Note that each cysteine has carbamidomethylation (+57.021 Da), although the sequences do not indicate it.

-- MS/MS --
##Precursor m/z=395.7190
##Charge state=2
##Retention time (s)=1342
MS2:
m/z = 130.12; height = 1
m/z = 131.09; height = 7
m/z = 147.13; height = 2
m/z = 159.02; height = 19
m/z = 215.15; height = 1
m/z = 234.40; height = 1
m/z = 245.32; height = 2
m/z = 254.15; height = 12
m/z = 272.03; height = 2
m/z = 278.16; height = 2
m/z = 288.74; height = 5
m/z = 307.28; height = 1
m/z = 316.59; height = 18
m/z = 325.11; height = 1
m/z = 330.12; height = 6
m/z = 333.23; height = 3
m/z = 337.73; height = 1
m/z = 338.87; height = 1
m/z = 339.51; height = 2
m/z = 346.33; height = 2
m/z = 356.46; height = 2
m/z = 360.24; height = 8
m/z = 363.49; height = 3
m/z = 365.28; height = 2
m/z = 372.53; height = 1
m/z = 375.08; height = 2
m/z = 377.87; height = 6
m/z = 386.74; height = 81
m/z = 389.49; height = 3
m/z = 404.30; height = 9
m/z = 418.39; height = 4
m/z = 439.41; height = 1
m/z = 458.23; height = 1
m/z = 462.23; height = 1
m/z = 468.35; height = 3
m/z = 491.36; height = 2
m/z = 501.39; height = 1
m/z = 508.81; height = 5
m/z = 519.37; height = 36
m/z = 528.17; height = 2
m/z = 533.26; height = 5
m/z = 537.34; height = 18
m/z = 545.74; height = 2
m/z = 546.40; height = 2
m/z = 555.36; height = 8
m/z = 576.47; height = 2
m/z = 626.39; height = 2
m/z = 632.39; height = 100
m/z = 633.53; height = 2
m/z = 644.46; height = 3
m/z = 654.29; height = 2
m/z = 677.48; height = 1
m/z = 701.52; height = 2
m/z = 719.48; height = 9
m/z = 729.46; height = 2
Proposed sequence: ASLDASVK (confident, 99%)
Calculated monoisotopic mass: 789.4232 Da | Explained intensity: 74% | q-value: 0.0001 | Protein: Enoyl-[acyl-carrier-protein] reductase [NADH] FabI (fabI, P54616) | Neutral mass: 789.423 Da | Residues the ladder does not order: S6-V7
Peak assignments: y1 (147.13); y3 (333.23); y4 (404.30); y5 (519.37); y6 (632.39); y6^2+ (316.59); y7 (719.48); y7^2+ (360.24); b2 (159.02); b7 (644.46); y7-18 (701.52); b3-18 (254.15); b7-18 (626.39); a2 (131.09); prec-18^2+ (386.74); y6 isotope (633.53)

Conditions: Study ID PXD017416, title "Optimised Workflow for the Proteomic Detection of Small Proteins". Sample organism: Bacillus subtilis subsp. subtilis str. 168. Recorded for this sample: strain: 168 trp+; material: cells; extract: trypsin digest; method: LTQ Orbitrap Elite, CID. For digestion, trypsin was used. Peptide fragmentation: CID. MS2 resolution: low (0.5 m/z tolerance).